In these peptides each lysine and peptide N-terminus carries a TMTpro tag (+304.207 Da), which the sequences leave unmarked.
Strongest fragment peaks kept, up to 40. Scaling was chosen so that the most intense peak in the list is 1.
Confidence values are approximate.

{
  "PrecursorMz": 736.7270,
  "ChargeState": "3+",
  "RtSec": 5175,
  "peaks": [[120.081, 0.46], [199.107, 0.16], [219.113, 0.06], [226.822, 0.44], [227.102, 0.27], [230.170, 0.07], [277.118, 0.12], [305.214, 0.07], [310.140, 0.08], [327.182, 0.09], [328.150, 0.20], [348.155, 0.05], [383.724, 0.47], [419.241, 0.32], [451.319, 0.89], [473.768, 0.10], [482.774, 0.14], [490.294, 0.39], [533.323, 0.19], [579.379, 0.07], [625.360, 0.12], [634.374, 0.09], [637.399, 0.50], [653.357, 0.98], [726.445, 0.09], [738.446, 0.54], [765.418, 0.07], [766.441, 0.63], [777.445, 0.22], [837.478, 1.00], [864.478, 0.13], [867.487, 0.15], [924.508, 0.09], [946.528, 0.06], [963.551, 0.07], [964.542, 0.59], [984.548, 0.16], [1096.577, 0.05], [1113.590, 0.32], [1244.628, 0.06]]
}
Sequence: NAYIAFEMPETWK
Confidence in the match: 0.99
Mods: only the fixed ones; Elemental formula: C91[13C]14H156N18[15N]4O27S; Calculated monoisotopic mass: 2207.1582 Da; Error: +0.4 ppm; Intensity explained: 77%; Cleavages seen: 11 of 12; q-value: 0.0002; Protein: Uncharacterized protein (Bd1079, Q6MNZ3); Position in protein: 25-37
Interpreted peaks: 120.08 [immonium F], 199.11 [internal PE-CO], 219.11 [internal AF], 227.10 [internal PE], 277.12 [internal FE], 305.21 [tag ion], 310.14 [internal PET-H2O], 328.15 [internal PET], 348.16 [internal AFE], 451.32 [y1], 473.77 [y5-H2O^2], 482.77 [y5^2], 490.29 [b2], 625.36 [a3], 637.40 [y2], 653.36 [b3], 738.45 [y3], 766.44 [b4], 837.48 [b5], 867.49 [y4], 946.53 [y5-H2O], 964.54 [y5], 984.55 [b6], 1113.59 [b7], 1244.63 [b8]

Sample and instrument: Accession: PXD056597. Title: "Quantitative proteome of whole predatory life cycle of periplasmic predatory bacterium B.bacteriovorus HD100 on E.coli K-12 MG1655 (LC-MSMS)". Sample source (organism): Bdellovibrio bacteriovorus HD100. Recorded for this sample: strain: HD100 and K-12 MG1655; material: cell pellet; genotype: wild type; medium: Ca/HEPES buffer. Proteolytic enzyme: trypsin. Which instrument? Orbitrap Fusion Lumos.